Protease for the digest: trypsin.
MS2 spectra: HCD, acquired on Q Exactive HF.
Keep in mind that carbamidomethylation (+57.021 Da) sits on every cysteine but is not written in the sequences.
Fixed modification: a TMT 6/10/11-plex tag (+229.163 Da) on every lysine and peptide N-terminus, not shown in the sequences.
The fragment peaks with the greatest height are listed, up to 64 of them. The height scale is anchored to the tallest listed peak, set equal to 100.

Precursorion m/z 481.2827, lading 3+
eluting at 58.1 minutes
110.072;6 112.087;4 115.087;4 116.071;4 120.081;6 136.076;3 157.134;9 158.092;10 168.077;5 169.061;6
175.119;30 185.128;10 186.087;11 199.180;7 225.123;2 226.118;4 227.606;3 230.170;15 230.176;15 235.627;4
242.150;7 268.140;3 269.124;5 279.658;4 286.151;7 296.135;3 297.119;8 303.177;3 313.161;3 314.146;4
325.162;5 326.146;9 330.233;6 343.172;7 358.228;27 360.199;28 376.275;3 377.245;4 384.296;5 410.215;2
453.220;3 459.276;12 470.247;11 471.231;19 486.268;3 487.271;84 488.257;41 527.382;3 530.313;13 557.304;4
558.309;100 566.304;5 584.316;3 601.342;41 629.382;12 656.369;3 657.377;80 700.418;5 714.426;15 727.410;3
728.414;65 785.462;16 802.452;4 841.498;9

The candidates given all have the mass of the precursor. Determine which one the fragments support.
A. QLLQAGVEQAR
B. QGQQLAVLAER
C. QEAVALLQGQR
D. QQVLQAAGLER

The answer is QEAVALLQGQR, option C. Matched fragment ions of the b and y series: 3 for A, 2 for B, 13 for C and 2 for D.

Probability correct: 99%
Peak assignments: 558.309: b3; 487.271: b2; 657.377: b4; 728.414: b5; 488.257: y4; 601.342: y5; 175.119: y1; 360.199: y3; 358.228: b1; 471.231: y4-NH3; 785.462: y7; 230.170: whole tag; 714.426: y6; 530.313: a3; 629.382: a4; 459.276: a2; 186.087: QG internal; 470.247: b2-NH3; 185.128: AL internal; 158.092: y1-NH3; 157.134: AL-CO internal; 841.498: b6; 343.172: y3-NH3; 242.150: LQ internal; 286.151: y2-NH3; 330.233: a1; 700.418: a5; 112.087: imm(R-NH3); 314.146: QGQ internal; 303.177: y2; 584.316: y5-NH3